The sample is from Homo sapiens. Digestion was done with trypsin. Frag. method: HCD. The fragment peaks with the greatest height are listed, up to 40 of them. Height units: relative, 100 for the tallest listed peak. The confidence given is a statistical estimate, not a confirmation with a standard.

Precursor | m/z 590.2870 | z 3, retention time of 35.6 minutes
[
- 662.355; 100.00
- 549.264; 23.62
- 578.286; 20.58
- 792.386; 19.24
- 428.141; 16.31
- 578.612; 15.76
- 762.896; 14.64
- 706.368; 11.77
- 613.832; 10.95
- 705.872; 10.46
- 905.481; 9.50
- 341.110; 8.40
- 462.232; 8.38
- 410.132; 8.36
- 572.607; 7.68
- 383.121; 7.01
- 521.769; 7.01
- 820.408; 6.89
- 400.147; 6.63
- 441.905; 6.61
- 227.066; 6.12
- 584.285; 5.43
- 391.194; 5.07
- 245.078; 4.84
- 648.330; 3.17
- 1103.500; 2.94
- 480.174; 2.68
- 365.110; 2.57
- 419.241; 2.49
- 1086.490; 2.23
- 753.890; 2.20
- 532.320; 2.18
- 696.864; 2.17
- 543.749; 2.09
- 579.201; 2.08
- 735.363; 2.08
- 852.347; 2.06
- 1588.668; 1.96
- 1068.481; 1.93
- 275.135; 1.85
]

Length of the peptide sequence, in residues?
It contains 17 residues.

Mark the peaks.
y3 +TDR (391.19), y4 +A (462.23), y5 +S (549.26), y5^2 (275.14), y6 +V (648.33), y7 +S (735.36), y8 +G (792.39), y10^2 +HI (521.77), y12^2 +AL (613.83), y13^2 +P (662.36), y14^2 +S (705.87), y15^2 +N (762.90), y16^2 +N(deam) (820.41), b2 +EN(deam) (245.08), y14-H2O^2 (696.86), y15-H2O^2 (753.89), b2-H2O (227.07), b3-H2O (341.11), b4-H2O (428.14), parent-H2O^3 (584.29), int. PALH (419.24), y14^2 iso1 (706.37)

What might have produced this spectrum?
EN(deam)NSPALHIGSVSATDR
Conf.: 99%
Alternatives: none

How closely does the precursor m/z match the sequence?
m/z (calc) = 590.2869; error = +0.2 ppm.

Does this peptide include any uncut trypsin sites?
No missed cleavages.